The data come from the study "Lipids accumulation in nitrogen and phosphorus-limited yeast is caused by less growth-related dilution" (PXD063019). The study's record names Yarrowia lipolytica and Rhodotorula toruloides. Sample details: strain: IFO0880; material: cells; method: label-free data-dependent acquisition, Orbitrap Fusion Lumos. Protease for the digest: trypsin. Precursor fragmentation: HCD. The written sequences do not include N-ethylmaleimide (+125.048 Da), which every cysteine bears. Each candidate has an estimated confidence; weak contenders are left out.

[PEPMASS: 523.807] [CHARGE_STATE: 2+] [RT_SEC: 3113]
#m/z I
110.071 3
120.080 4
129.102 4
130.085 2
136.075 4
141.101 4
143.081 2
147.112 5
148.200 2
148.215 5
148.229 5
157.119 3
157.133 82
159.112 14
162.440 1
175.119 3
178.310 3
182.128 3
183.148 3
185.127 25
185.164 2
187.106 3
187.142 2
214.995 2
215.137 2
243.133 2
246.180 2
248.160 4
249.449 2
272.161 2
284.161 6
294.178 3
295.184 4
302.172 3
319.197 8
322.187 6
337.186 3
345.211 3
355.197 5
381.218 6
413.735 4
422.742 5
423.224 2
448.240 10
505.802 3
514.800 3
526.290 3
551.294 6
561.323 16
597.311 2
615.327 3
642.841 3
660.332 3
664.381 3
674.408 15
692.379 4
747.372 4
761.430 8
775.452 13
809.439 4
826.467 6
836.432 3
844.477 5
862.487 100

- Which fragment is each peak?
  147.112 is y1; 248.160 is y2; 319.197 is y3; 448.240 is y4; 561.323 is y5; 674.408 is y6; 775.452 is y7; 862.487 is y8; 185.127 is b2; 272.161 is b3; 129.102 is y1-H2O; 130.085 is y1-NH3; 302.172 is y3-NH3; 844.477 is y8-H2O; 422.742 is y8-H2O^2; 355.197 is b4-H2O; 157.133 is a2; 514.800 is prec-H2O^2; 187.142 is TI-CO internal; 215.137 is TI internal; 243.133 is LE internal

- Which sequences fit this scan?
  - AISTILEATK (99%)